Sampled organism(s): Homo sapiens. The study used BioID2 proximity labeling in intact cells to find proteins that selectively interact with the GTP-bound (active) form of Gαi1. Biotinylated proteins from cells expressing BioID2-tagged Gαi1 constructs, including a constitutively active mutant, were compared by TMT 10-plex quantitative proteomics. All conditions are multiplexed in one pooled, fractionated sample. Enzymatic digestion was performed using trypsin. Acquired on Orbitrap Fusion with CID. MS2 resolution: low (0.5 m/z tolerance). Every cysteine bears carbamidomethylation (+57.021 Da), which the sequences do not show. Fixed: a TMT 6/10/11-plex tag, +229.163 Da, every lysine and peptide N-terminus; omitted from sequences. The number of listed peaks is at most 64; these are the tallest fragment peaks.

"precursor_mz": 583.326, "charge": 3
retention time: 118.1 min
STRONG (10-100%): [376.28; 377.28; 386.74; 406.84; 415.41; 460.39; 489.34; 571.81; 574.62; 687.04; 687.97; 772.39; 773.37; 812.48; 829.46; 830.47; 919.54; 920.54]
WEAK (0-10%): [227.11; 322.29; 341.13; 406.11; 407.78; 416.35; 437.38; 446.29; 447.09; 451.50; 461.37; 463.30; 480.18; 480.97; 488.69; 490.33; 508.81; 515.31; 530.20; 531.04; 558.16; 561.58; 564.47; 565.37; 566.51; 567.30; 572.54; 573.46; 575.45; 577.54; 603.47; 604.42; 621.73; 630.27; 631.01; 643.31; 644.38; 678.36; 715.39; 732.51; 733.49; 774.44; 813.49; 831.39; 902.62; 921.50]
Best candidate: N[Deamidated]GIQEFPENIK (confidence 0.95)
Modifications: deamidation on N1; Chemical formula: C73[13C]8H128N16[15N]2O24; Explained intensity: 73%; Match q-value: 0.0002; Source protein: Erbin (ERBIN, Q96RT1); Location: 102-112; Taxon: Homo sapiens; Measured neutral mass: 1746.956 Da; Order taken from the database: N1-I3
Annotated peaks:
376.28 → y1+
377.28 → y1+ iso1
386.74 → b5++
415.41 → y5++
460.39 → b6++
489.34 → y2+
490.33 → y2+ iso1
508.81 → b7++
515.31 → b3+
603.47 → y3+
630.27 → b9++
643.31 → b4+
687.04 → b10++
715.39 → y4-NH3+
732.51 → y4+
733.49 → y4+ iso1
772.39 → b5+
773.37 → b5+ iso1
812.48 → y5-NH3+
813.49 → y5-NH3+ iso1
829.46 → y5+
830.47 → y5+ iso1
919.54 → b6+
920.54 → b6+ iso1